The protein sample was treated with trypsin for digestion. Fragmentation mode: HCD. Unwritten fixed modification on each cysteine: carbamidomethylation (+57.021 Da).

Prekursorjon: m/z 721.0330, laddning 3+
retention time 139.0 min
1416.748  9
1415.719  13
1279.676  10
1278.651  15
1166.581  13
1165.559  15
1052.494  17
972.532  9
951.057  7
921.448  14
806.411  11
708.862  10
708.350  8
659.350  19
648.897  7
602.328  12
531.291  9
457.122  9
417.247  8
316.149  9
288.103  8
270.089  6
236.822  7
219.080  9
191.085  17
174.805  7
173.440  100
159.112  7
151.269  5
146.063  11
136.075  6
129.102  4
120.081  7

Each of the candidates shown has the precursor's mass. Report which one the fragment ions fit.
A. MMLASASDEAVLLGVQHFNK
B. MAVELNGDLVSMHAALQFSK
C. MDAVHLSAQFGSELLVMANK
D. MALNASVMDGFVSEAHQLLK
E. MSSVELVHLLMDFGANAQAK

MSSVELVHLLMDFGANAQAK, option E.

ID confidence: 0.99
What each peak is:
- 659.350: y7
- 191.085: a2
- 1052.494: y10
- 1165.559: y11
- 1278.651: y12
- 921.448: y9
- 1415.719: y13
- 602.328: y6
- 806.411: y8
- 531.291: y5
- 316.149: SVE internal
- 219.080: b2
- 288.103: b3-H2O
- 417.247: y4
- 708.350: y13 2+
- 120.081: imm. F
- 129.102: y1-H2O